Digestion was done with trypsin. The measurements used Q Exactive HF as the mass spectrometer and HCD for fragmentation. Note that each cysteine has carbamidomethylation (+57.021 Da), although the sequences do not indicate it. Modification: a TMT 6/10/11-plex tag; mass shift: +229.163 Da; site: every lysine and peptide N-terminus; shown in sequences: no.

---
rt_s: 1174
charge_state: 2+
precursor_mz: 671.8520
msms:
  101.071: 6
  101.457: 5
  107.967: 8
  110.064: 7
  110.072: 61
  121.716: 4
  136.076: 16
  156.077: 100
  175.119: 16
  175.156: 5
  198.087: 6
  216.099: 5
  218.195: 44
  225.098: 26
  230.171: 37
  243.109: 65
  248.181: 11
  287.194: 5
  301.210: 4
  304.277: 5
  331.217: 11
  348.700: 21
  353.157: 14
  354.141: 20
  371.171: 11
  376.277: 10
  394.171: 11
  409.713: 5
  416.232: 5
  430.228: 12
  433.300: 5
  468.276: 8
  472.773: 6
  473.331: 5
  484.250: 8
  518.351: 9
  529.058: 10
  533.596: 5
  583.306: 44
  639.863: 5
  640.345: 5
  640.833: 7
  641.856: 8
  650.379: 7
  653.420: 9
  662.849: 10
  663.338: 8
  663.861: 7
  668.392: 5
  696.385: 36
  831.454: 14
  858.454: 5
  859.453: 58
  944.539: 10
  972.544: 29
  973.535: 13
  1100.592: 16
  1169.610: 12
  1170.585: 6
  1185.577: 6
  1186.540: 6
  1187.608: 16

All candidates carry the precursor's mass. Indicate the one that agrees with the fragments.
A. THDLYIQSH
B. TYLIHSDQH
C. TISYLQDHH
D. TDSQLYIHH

Candidate A, THDLYIQSH.

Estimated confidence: 0.99
What each peak is:
mz,ion
156.077,y(1) +H
243.109,y(2) +S
371.171,y(3) +Q
484.250,y(4) +I
331.217,b(1) +T
468.276,b(2) +H
583.306,b(3) +D
696.385,b(4) +L
348.700,b(4)^2+
859.453,b(5) +Y
430.228,b(5)^2+
972.544,b(6) +I
1100.592,b(7) +Q
1187.608,b(8) +S
225.098,y(2)-H2O
353.157,y(3)-H2O
354.141,y(3)-NH3
1169.610,b(8)-H2O
1170.585,b(8)-NH3
668.392,a(4)
831.454,a(5)
944.539,a(6)
662.849,precursor-H2O^2+
663.338,precursor-NH3^2+
198.087,QS-H2O internal
216.099,QS internal
101.071,imm(Q)
110.072,imm(H)
136.076,imm(Y)
230.171,whole tag